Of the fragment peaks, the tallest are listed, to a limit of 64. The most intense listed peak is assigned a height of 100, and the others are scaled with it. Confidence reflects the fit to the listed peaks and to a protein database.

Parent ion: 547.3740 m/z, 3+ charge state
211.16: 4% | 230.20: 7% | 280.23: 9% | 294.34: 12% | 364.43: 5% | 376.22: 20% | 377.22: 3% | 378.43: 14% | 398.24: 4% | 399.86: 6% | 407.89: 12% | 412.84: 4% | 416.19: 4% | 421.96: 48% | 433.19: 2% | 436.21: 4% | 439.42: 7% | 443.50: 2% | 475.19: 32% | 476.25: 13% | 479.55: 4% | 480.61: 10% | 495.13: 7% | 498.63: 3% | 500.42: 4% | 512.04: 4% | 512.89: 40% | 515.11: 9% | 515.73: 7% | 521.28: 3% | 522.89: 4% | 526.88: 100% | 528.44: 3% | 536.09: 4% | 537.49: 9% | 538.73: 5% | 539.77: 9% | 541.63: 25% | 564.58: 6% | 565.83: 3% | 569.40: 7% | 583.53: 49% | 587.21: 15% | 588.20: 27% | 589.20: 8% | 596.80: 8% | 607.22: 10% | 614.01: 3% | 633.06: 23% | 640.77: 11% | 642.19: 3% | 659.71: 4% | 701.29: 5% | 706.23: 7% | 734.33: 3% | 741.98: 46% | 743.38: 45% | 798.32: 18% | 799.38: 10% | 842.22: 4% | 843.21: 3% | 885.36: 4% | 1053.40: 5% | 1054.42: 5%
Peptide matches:
1. [TMT6plex]-K[TMT6plex]PASPLIVK[TMT6plex]: 99%
PTMs: a TMT 6/10/11-plex tag on the N-terminus, a TMT 6/10/11-plex tag on K1 and a TMT 6/10/11-plex tag on K9; Calculated monoisotopic mass: 1639.1005 Da; Precursor error: -0.2 ppm; Matched intensity: 50%; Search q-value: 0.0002; Protein match: G protein-regulated inducer of neurite outgrowth 3 (Gprin3, Q8BWS5); Position in protein: 528-536; Measured neutral mass: 1639.100 Da; Residues the ladder does not order: P2-A3
Peak labels: 294.34 = b_1^2 or y_3^2, 376.22 = y_1, 377.22 = y_1 iso1, 378.43 = b_3^2, 421.96 = b_4^2, 475.19 = y_2, 476.25 = y_2 iso1, 526.88 = b_6^2, 583.53 = b_7^2, 587.21 = b_1, 588.20 = y_3, 589.20 = y_3 iso1, 633.06 = b_8^2, 701.29 = y_4, 798.32 = y_5, 799.38 = y_5 iso1, 885.36 = y_6

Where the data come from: Source species: Mus musculus. The peptides result from digestion with trypsin. Fragmentation = CID. MS2 resolution: low (0.5 m/z tolerance).